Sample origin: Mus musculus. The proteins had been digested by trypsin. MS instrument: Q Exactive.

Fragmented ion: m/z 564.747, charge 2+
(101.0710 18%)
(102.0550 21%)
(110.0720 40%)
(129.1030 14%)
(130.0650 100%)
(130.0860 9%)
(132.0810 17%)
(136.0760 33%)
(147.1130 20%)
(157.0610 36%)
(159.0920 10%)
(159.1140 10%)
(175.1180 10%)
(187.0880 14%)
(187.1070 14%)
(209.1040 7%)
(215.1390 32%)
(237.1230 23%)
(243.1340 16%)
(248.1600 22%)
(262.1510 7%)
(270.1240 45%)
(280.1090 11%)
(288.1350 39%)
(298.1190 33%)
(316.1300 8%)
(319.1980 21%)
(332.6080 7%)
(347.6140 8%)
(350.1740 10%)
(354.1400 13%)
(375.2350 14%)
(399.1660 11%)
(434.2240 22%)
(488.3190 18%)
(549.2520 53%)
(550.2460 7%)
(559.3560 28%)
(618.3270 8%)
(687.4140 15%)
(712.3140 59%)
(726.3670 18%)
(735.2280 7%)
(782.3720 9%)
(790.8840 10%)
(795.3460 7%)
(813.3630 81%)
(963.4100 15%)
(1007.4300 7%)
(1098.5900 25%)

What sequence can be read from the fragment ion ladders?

Given a precursor m/z of 564.747 and a charge of 2+, the neutral mass equals 1127.479 Da.

y ladder as read from the C-terminus, with water plus a proton (19.018) as the base:
y1 147.1130: +128.0952 = K
y2 248.1600: +101.0470 = T
y3 319.1980: +71.0380 = A
y4 434.2240: +115.0260 = D
y5 549.2520: +115.0280 = D
y6 712.3140: +163.0620 = Y
y7 813.3630: +101.0490 = T
From the last y ion to the whole peptide (MH+): 315.12 = a mass that would fit E + W

That gives [315.12 Da]TYDDATK; these steps do not settle the rest.

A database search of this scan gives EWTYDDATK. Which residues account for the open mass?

- EW: calculated 315.122, observed 315.12
Total: 1127.477 Da calculated, 1127.479 Da from the precursor.

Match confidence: 99%
Assigned peaks: 102.0550 a(1), 129.1030 y(1)-H2O, 130.0860 y(1)-NH3, 136.0760 Y immonium, 147.1130 y(1), 159.0920 W immonium, 209.1040 y(4)-NH3 2+, 248.1600 y(2), 288.1350 a(2), 298.1190 b(2)-H2O, 316.1300 b(2), 319.1980 y(3), 399.1660 b(3)-H2O, 434.2240 y(4), 549.2520 y(5), 712.3140 y(6), 795.3460 y(7)-H2O, 813.3630 y(7)